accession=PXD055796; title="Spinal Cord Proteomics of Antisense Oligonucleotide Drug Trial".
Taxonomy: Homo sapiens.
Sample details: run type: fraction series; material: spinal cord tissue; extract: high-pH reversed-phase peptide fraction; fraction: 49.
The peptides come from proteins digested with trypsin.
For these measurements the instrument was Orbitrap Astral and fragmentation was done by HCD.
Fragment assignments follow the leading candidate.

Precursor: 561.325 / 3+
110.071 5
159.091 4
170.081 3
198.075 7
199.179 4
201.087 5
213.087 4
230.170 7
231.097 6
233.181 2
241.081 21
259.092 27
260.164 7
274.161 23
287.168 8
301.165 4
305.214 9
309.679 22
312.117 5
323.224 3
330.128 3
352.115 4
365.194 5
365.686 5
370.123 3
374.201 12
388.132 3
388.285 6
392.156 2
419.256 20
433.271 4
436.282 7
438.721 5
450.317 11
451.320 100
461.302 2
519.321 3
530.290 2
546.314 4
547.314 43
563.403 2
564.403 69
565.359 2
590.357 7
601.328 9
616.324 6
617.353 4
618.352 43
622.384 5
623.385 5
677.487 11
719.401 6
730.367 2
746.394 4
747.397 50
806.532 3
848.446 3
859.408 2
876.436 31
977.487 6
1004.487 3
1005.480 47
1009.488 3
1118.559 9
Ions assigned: 451.320 y1 +K(tmtpro), 564.403 y2 +I, 677.487 y3 +L, 806.532 y4 +E, 419.256 b1 +(tmtpro)-N, 547.314 b2 +Q, 618.352 b3 +A, 747.397 b4 +E, 876.436 b5 +E, 1005.480 b6 +E, 1118.559 b7 +L, 530.290 b2-NH3, 601.328 b3-NH3, 730.367 b4-NH3, 859.408 b5-NH3, 519.321 a2, 590.357 a3, 719.401 a4, 848.446 a5, 977.487 a6, 201.087 internal-AE, 231.097 internal-EE-CO, 241.081 internal-EE-H2O, 259.092 internal-EE, 312.117 internal-AEE-H2O, 330.128 internal-AEE, 370.123 internal-EEE-H2O, 388.132 internal-EEE, 305.214 whole tag
Peptide: (tmtpro)-NQAEEELIK(tmtpro), probability 99%
Mods: a TMTpro tag on the N-terminus and a TMTpro tag on K9
Chemical formula: C61[13C]14H126N14[15N]4O24
Calculated mass: 1680.9543 Da
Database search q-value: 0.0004
Protein match: Myc box-dependent-interacting protein 1 (BIN1, O00499)
Protein positions: 203-211
Protein's organism: Homo sapiens
Stretches of unproven order: none